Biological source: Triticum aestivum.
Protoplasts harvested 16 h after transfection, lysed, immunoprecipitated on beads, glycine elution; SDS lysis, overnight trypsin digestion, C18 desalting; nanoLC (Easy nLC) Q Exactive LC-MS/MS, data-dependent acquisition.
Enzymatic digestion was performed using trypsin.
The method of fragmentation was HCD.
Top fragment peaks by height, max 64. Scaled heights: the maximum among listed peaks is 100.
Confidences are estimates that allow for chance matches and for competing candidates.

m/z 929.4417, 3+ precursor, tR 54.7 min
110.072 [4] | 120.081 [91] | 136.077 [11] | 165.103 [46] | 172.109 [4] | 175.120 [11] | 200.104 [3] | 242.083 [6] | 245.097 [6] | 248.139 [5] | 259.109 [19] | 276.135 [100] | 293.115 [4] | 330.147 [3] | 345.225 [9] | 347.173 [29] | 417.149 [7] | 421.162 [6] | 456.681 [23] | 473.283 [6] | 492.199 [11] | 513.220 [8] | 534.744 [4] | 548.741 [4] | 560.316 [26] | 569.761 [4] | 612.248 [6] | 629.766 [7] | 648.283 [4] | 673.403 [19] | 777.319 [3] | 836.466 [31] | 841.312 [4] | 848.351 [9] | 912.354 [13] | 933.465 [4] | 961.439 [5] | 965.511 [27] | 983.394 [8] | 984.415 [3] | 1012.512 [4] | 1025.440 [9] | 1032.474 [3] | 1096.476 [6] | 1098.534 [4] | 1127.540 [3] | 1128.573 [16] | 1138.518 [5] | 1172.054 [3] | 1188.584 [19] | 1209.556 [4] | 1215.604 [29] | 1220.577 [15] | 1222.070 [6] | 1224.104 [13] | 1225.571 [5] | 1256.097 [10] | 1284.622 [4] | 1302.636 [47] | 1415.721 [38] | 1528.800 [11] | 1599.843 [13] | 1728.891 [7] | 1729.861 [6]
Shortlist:
1. FQAPM(ox)GDGTHEAILSSYEYISQGLR | 98%
Chemical formula: C122H184N32O41S
Calculated mass: 2785.3017 Da
Error: +0.5 ppm
Backbone bonds with an ion: 20 of 24
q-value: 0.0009
Peptide ends: one end was not made by the enzyme
Matched peaks: b2 (276.135), imm(F) (120.081), y11 (1302.636), y12 (1415.721), y7 (836.466), b3 (347.173), y10 (1215.604), y8 (965.511), y5 (560.316), y22-CH4SO 2+ (1188.584), y6 (673.403), b2-NH3 (259.109), y9 (1128.573), y22 2+ (1220.577), y14 (1599.843), y23-CH4SO 2+ (1224.104), y13 (1528.800), y1 (175.120), imm(Y) (136.077), y23 2+ (1256.097), y3 (345.225), y15 (1728.891), b12 2+ (629.766), y4 (473.283), int(PM(ox)) (245.097), a2 (248.139), y18 2+ (1012.512), int(YE) (293.115), imm(H) (110.072), y11-H2O (1284.622), b6 (648.283), y20 2+ (1098.534), int(QA-CO) (172.109), b3-NH3 (330.147), y21 2+ (1172.054), int(QA) (200.104)